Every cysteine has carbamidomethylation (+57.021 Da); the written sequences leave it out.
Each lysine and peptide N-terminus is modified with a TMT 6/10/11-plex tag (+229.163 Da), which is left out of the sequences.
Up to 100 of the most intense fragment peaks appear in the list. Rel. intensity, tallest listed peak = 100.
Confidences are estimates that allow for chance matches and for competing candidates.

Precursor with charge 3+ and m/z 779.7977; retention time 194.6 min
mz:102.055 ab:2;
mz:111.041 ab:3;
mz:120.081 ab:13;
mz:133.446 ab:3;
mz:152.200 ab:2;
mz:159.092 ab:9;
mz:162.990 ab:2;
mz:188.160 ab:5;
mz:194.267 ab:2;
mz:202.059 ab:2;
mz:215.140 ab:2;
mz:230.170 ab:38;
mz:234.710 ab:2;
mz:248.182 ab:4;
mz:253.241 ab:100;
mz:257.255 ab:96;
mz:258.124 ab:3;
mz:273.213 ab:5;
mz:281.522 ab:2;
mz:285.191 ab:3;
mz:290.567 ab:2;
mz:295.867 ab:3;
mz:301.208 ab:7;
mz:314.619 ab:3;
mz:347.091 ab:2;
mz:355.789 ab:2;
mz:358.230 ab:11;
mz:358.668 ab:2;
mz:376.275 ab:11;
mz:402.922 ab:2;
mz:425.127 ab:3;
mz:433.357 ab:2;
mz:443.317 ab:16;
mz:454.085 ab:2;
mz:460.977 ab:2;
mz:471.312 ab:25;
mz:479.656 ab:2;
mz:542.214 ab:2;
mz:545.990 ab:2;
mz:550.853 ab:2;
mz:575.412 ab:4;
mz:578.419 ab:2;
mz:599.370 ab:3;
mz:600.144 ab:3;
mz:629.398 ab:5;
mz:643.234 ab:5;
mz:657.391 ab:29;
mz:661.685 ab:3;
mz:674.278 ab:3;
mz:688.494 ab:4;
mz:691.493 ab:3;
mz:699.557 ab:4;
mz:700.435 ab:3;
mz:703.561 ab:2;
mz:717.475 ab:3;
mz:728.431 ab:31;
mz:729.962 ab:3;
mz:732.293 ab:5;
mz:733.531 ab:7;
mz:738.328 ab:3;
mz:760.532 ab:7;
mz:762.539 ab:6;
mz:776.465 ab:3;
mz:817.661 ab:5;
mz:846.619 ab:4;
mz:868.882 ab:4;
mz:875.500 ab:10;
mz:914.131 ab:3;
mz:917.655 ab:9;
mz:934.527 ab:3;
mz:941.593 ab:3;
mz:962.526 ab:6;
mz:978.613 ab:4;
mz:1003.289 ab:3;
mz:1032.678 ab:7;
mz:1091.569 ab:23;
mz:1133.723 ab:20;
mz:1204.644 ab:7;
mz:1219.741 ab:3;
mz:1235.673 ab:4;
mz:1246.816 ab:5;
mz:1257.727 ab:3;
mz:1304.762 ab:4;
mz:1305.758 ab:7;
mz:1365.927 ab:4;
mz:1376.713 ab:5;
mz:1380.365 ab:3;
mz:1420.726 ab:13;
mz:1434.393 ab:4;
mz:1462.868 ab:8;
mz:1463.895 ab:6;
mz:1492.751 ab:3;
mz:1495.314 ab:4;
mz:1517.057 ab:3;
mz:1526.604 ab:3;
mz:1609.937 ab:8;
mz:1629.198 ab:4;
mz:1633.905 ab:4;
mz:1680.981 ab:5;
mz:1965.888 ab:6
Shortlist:
  AGLWAFSEITDAIKK | 99%
Chemical formula: C101[13C]12H180N21[15N]3O28
Calculated monoisotopic mass: 2336.3713 Da
Error: +0.0 ppm
Bonds covered: 14 of 14
Source protein: EF-hand domain-containing protein (MGAL_10B039699, A0A8B6G7A8)
Protein positions: 101-115
Species: Mytilus galloprovincialis
Observed mass: 2336.371 Da
Order not shown by the fragments: none
Explained peaks: 102.06 -> immonium E | 120.08 -> immonium F | 159.09 -> immonium W | 230.17 -> whole tag | 273.21 -> a1 | 301.21 -> b1 | 358.23 -> b2 | 376.28 -> y1 | 443.32 -> a3 | 471.31 -> b3 | 629.40 -> a4 | 657.39 -> b4 | 700.44 -> a5 | 728.43 -> b5 | 733.53 -> y2 | 846.62 -> y3 | 875.50 -> b6 | 917.66 -> y4 | 934.53 -> a7 | 962.53 -> b7 | 1032.68 -> y5 | 1091.57 -> b8 | 1133.72 -> y6 | 1204.64 -> b9 | 1246.82 -> y7 | 1420.73 -> b11 | 1462.87 -> y9 | 1609.94 -> y10 | 1680.98 -> y11

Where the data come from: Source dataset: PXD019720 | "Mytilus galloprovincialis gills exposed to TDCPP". The sample originates from Mytilus galloprovincialis. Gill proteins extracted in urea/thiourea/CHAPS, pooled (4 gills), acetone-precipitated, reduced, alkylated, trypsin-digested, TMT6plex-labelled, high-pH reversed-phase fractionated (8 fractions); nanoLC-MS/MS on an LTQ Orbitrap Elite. Conditions of this sample: run type: fraction series; material: gills; mixed conditions: control, solvent control (acetone) and TDCPP 10 µg/L at 7 and 28 days; extract: high pH reversed-phase peptide fraction; fraction: fraction 8. The sample was digested using trypsin. Data acquired on LTQ Orbitrap Elite.